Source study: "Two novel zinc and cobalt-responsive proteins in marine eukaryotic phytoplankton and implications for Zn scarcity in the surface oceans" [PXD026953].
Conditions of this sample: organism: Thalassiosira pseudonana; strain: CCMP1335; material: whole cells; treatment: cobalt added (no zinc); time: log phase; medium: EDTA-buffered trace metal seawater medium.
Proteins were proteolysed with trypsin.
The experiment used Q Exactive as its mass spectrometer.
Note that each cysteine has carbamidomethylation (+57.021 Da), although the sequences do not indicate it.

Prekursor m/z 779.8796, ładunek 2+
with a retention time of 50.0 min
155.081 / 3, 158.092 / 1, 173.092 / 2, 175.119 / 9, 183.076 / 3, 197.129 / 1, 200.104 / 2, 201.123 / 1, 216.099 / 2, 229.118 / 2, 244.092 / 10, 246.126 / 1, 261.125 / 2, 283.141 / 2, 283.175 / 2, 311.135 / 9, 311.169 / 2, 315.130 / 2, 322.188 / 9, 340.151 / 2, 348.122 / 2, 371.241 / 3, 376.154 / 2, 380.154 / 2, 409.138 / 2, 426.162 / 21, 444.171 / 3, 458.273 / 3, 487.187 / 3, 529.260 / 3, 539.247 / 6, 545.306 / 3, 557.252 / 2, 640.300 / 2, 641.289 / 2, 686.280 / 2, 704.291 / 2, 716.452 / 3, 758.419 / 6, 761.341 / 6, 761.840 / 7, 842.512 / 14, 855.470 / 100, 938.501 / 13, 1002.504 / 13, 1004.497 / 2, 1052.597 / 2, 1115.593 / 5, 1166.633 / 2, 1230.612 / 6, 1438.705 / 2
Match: EAQDLM[+15.9949]PGGVSSPVR
Confidence: 99%
Mods: oxidation on M6
Theoretical neutral mass: 1557.7457 Da
Precursor mass error: -0.7 ppm
Share of listed intensity explained: 78%
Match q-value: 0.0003
From protein: glutamate-1-semialdehyde 2,1-aminomutase (THAPS_258111, B5YMQ0)
Position in protein: 50-64
Precursor neutral mass: 1557.745 Da
Fragment ions: y1 = 175.119; y3 = 371.241; y4 = 458.273; y5 = 545.306; y8 = 758.419; y9 = 855.470; y10 = 1002.504; y11 = 1115.593; y12 = 1230.612; b4 = 444.171; b5 = 557.252; b6 = 704.291; y1-NH3 = 158.092; y10-CH4SO = 938.501; b2-H2O = 183.076; b3-H2O = 311.135; b4-H2O = 426.162; b5-H2O = 539.247; b6-H2O = 686.280; a2 = 173.092; a5 = 529.260; int PG = 155.081; int PV = 197.129; int AQ = 200.104; int DL-CO = 201.123; int QD-CO = 216.099; int DL = 229.118; int QD = 244.092; int LM[+15.9949] = 261.125; int AQD = 315.130; int DLM[+15.9949] = 376.154